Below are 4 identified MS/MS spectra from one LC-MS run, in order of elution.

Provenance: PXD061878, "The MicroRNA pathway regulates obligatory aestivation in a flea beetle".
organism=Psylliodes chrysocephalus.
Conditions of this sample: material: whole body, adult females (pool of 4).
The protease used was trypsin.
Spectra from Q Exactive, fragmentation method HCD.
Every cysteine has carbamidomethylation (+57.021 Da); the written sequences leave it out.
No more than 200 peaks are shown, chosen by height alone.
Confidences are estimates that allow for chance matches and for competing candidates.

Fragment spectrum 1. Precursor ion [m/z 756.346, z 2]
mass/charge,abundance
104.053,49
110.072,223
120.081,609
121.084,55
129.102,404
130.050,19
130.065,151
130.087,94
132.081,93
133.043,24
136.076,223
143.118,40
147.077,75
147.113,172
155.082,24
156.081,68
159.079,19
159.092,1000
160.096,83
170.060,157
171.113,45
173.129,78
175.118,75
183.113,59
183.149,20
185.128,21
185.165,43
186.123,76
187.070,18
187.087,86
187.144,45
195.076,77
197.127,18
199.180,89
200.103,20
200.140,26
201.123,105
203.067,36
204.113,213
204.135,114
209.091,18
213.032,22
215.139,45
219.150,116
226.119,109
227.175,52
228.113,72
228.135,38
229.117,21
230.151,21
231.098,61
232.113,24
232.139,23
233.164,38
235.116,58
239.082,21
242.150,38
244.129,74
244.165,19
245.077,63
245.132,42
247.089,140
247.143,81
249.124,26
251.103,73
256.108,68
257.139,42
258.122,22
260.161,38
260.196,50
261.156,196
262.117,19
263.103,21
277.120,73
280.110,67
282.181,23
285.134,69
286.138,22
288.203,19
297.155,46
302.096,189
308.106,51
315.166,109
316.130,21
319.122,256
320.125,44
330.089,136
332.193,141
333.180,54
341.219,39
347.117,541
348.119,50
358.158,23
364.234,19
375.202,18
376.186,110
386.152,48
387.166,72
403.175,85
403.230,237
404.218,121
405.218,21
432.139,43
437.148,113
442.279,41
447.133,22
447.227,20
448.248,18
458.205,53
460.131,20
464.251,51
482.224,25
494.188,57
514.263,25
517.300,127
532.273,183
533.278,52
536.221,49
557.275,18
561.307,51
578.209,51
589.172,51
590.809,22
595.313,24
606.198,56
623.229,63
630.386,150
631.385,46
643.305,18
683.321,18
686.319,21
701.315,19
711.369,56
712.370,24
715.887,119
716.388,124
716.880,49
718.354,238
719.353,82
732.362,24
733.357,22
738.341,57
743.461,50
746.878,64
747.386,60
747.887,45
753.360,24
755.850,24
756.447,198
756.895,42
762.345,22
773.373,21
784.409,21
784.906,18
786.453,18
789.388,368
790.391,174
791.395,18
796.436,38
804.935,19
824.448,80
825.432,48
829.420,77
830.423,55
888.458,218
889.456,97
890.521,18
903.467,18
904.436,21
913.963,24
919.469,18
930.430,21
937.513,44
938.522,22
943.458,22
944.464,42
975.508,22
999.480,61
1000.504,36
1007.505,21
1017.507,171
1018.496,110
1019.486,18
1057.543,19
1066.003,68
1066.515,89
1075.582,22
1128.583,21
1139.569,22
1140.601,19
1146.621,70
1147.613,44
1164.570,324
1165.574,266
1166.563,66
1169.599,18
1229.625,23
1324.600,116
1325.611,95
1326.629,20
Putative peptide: WCFEVAWEAANK isolated at M+1 [99%]
Modifications: only the fixed ones
Bond coverage: 11 of 11
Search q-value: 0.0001
Fragment matches:
m/z 120.081: imm(F)
m/z 121.084: imm(F) M+1
m/z 129.102: y1-H2O
m/z 130.087: y1-NH3
m/z 133.043: imm(C(cam))
m/z 143.118: int VA-CO
m/z 147.113: y1
m/z 159.092: imm(W)
m/z 160.096: imm(W) M+1
m/z 171.113: int VA
m/z 201.123: int EV-CO
m/z 229.117: int EV
m/z 244.129: y2-NH3
m/z 249.124: int FE-CO
m/z 258.122: int AW
m/z 261.156: y2
m/z 277.120: int FE
m/z 280.110: int CF-CO
m/z 308.106: int CF
m/z 315.166: y3-NH3
m/z 316.130: int WE
m/z 319.122: a2
m/z 320.125: a2 M+1
m/z 332.193: y3
m/z 347.117: b2
m/z 348.119: b2 M+1
m/z 376.186: int FEV
m/z 387.166: int AWE
m/z 403.230: y4
m/z 437.148: int CFE
m/z 447.227: int FEVA
m/z 458.205: int AWEA
m/z 494.188: b3
m/z 514.263: y5-H2O
m/z 532.273: y5
m/z 533.278: y5 M+1
m/z 536.221: int CFEV
m/z 623.229: b4
m/z 718.354: y6
m/z 719.353: y6 M+1
m/z 789.388: y7
m/z 790.391: y7 M+1
m/z 791.395: y7 M+2
m/z 888.458: y8
m/z 889.456: y8 M+1
m/z 999.480: y9-H2O
m/z 1017.507: y9
m/z 1164.570: y10
m/z 1165.574: y10 M+1
m/z 1324.600: y11
m/z 1325.611: y11 M+1

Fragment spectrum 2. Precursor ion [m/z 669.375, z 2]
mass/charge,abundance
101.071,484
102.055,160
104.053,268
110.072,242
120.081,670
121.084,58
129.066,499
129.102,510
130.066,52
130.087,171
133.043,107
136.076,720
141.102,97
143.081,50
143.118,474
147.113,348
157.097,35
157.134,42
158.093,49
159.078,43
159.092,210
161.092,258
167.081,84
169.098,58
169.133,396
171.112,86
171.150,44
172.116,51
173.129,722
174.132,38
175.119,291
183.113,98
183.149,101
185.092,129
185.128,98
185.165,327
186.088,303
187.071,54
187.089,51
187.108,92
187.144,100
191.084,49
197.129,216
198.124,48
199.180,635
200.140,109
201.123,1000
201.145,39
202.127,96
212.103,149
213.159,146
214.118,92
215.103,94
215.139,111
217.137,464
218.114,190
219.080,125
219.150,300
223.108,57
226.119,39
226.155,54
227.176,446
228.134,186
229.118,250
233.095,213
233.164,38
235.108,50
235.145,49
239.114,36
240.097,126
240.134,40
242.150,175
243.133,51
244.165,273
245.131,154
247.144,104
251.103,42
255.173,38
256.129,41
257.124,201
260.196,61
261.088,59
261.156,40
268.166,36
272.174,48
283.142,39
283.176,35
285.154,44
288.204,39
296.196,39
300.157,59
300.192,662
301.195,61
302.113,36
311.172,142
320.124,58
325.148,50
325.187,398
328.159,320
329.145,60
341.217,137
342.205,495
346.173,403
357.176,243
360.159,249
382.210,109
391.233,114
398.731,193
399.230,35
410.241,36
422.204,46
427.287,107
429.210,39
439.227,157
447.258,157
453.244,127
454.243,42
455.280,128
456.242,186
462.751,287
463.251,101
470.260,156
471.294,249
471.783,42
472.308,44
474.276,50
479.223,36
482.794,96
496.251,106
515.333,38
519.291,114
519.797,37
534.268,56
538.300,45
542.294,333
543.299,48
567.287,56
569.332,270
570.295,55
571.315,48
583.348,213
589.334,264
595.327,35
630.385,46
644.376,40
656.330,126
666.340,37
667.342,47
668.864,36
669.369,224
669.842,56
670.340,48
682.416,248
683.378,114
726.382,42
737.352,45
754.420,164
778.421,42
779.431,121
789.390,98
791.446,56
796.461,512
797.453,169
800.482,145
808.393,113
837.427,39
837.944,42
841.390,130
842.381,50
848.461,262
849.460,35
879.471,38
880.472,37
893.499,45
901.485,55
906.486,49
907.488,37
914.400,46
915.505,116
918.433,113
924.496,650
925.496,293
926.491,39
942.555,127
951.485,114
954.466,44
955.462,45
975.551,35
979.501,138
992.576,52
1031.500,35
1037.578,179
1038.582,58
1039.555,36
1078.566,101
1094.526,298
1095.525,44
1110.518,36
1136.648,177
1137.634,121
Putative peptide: IIDLQVNPVQGAA [99%]
Modifications: none
Bond coverage: 10 of 12
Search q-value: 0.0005
Termini: one end was not made by the enzyme
Fragment matches:
m/z 101.071: imm(Q)
m/z 143.081: y2-H2O
m/z 161.092: y2
m/z 199.180: a2
m/z 218.114: y3
m/z 227.176: b2
m/z 329.145: y4-NH3
m/z 342.205: b3
m/z 346.173: y4
m/z 455.280: b4
m/z 542.294: y6
m/z 543.299: y6 M+1
m/z 583.348: b5
m/z 656.330: y7
m/z 682.416: b6
m/z 779.431: b7-NH3
m/z 796.461: b7
m/z 893.499: b8
m/z 975.551: b9-NH3
m/z 992.576: b9

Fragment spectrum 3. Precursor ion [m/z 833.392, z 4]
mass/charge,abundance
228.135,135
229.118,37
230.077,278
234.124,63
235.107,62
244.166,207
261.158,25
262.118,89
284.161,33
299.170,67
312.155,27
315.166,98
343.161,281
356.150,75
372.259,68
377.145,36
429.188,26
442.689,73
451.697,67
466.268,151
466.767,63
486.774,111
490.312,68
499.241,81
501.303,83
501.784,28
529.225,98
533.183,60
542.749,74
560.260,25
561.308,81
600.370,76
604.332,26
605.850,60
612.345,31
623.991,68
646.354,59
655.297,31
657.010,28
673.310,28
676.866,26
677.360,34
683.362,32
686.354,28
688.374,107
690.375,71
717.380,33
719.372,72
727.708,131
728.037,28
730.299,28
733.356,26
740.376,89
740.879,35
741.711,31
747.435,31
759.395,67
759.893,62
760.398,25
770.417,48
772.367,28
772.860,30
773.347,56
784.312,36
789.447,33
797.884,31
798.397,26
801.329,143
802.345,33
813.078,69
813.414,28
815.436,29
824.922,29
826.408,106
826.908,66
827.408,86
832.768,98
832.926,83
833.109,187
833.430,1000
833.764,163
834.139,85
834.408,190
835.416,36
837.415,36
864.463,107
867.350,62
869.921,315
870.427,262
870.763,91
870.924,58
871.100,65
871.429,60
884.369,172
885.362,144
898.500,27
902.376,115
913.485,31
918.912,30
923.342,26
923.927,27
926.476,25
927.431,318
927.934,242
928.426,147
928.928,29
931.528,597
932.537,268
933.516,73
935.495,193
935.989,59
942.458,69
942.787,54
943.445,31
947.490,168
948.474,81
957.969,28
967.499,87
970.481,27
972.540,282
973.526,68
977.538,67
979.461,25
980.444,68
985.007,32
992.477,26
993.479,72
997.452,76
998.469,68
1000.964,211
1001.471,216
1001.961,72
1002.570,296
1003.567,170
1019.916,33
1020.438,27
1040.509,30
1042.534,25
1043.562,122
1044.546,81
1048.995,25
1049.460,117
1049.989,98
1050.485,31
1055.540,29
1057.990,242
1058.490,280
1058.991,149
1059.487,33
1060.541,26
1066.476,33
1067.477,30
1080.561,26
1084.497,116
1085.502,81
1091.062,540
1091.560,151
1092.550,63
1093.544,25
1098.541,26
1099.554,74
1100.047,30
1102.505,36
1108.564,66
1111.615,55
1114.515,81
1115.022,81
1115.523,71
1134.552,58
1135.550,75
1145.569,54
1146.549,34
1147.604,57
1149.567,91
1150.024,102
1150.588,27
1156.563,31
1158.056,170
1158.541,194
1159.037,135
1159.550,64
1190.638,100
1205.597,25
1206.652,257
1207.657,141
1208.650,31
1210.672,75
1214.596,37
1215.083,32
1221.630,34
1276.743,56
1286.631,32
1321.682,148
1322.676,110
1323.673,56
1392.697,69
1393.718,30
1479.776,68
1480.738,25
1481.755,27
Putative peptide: NDLGESNATISLNFDSGDSADGFAPSFVEKPK isolated at M+1 [99%]
Modifications: none
Bond coverage: 25 of 31
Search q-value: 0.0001
Fragment matches:
m/z 228.135: int LN
m/z 229.118: int DL
m/z 230.077: b2
m/z 234.124: int NF-CO
m/z 235.107: int SF
m/z 244.166: y2
m/z 262.118: int NF
m/z 315.166: a3
m/z 343.161: b3
m/z 372.259: y3
m/z 377.145: int NFD
m/z 466.268: y8++
m/z 466.767: y8++ M+1
m/z 501.303: y4
m/z 501.784: y9++
m/z 529.225: b5
m/z 600.370: y5
m/z 730.299: b7
m/z 740.376: y14++
m/z 740.879: y14++ M+1
m/z 747.435: y6
m/z 772.367: y22+++
m/z 773.347: a8
m/z 784.312: b8-NH3
m/z 797.884: y15++
m/z 801.329: b8
m/z 826.408: y16++
m/z 826.908: y16++ M+1
m/z 827.408: y16++ M+2
m/z 869.921: y17++
m/z 870.427: y17++ M+1
m/z 870.924: y17++ M+2
m/z 871.429: y17++ M+3
m/z 884.369: b9-H2O
m/z 902.376: b9
m/z 918.912: y18-NH3++
m/z 927.431: y18++
m/z 927.934: y18++ M+1
m/z 931.528: y8
m/z 932.537: y8 M+1
m/z 997.452: b10-H2O
m/z 1000.964: y19++
m/z 1001.471: y19++ M+1
m/z 1002.570: y9
m/z 1003.567: y9 M+1
m/z 1048.995: y20-H2O++
m/z 1049.460: y20-NH3++
m/z 1057.990: y20++
m/z 1058.490: y20++ M+1
m/z 1058.991: y20++ M+2
m/z 1059.487: y20++ M+3
m/z 1084.497: b11-H2O
m/z 1085.502: b11-H2O M+1
m/z 1102.505: b11
m/z 1114.515: y21++
m/z 1115.022: y21++ M+1
m/z 1115.523: y21++ M+2
m/z 1158.056: y22++
m/z 1205.597: y23-H2O++
m/z 1206.652: y11
m/z 1207.657: y11 M+1
m/z 1208.650: y11 M+2
m/z 1214.596: y23++
m/z 1321.682: y12
m/z 1322.676: y12 M+1
m/z 1323.673: y12 M+2
m/z 1392.697: y13
m/z 1479.776: y14

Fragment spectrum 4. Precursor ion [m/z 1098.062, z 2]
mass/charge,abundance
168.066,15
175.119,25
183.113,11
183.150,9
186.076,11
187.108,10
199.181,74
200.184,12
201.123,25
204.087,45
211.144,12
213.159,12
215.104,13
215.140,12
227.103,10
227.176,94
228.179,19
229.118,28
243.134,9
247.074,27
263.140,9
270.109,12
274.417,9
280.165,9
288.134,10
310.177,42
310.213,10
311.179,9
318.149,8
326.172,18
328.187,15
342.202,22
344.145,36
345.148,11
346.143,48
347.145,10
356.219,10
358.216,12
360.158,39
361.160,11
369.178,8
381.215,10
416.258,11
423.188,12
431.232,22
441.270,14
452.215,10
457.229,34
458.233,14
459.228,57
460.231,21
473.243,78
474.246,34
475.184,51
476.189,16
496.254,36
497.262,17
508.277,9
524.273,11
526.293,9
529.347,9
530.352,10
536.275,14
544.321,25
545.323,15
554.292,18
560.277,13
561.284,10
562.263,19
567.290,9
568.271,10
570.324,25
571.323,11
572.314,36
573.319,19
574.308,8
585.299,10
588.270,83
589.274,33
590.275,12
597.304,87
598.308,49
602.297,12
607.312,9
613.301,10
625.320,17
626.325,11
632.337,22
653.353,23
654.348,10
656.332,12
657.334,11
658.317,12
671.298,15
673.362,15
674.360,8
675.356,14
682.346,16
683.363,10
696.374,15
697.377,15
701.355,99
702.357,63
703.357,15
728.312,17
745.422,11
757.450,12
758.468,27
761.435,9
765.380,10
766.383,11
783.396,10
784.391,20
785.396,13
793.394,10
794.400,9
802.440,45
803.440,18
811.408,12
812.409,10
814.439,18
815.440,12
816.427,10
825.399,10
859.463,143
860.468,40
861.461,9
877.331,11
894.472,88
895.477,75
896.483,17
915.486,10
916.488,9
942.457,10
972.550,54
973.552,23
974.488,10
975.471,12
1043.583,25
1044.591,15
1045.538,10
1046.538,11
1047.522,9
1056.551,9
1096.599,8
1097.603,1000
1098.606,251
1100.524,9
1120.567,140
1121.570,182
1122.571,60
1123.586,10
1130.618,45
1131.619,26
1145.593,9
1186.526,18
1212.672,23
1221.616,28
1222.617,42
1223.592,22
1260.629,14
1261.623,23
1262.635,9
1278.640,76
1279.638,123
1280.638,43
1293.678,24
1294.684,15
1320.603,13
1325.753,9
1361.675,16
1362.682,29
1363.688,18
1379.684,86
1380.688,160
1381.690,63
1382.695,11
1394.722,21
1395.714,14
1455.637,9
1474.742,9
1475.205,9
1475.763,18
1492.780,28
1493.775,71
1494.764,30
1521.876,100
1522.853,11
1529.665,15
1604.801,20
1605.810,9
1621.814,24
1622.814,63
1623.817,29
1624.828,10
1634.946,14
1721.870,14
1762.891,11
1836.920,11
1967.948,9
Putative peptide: IIMDVEITGTPEPTVTWYK isolated at M+2 [99%]
Modifications: none
Bond coverage: 14 of 18
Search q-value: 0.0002
Fragment matches:
m/z 199.181: a2
m/z 200.184: a2 M+1
m/z 227.176: b2
m/z 228.179: b2 M+1
m/z 310.177: y2
m/z 311.179: y2 M+1
m/z 342.202: int VEI
m/z 344.145: int DVE
m/z 345.148: int DVE M+1
m/z 346.143: int MDV
m/z 347.145: int MDV M+1
m/z 358.216: b3
m/z 360.158: int IMD
m/z 361.160: int IMD M+1
m/z 457.229: int DVEI
m/z 458.233: int DVEI M+1
m/z 459.228: int IMDV
m/z 460.231: int IMDV M+1
m/z 473.243: b4
m/z 474.246: b4 M+1
m/z 475.184: int MDVE
m/z 476.189: int MDVE M+1
m/z 496.254: y3
m/z 497.262: y3 M+1
m/z 524.273: int PEPTV
m/z 544.321: a5
m/z 545.323: a5 M+1
m/z 572.314: b5
m/z 573.319: b5 M+1
m/z 585.299: int PTVTW
m/z 597.304: y4
m/z 598.308: y4 M+1
m/z 625.320: int PEPTVT
m/z 626.325: int PEPTVT M+1
m/z 673.362: a6
m/z 674.360: a6 M+1
m/z 696.374: y5
m/z 697.377: y5 M+1
m/z 701.355: b6
m/z 702.357: b6 M+1
m/z 703.357: b6 M+2
m/z 811.408: y14++
m/z 814.439: b7
m/z 815.440: b7 M+1
m/z 894.472: y7
m/z 895.477: y7 M+1
m/z 896.483: y7 M+2
m/z 915.486: b8
m/z 916.488: b8 M+1
m/z 975.471: y17-NH3++
m/z 1120.567: y9
m/z 1121.570: y9 M+1
m/z 1122.571: y9 M+2
m/z 1221.616: y10
m/z 1222.617: y10 M+1
m/z 1260.629: y11-H2O
m/z 1261.623: y11-H2O M+1
m/z 1262.635: y11-H2O M+2
m/z 1278.640: y11
m/z 1279.638: y11 M+1
m/z 1280.638: y11 M+2
m/z 1361.675: y12-H2O
m/z 1362.682: y12-H2O M+1
m/z 1363.688: y12-H2O M+2
m/z 1379.684: y12
m/z 1380.688: y12 M+1
m/z 1381.690: y12 M+2
m/z 1382.695: y12 M+3
m/z 1492.780: y13
m/z 1493.775: y13 M+1
m/z 1621.814: y14
m/z 1622.814: y14 M+1
m/z 1623.817: y14 M+2
m/z 1624.828: y14 M+3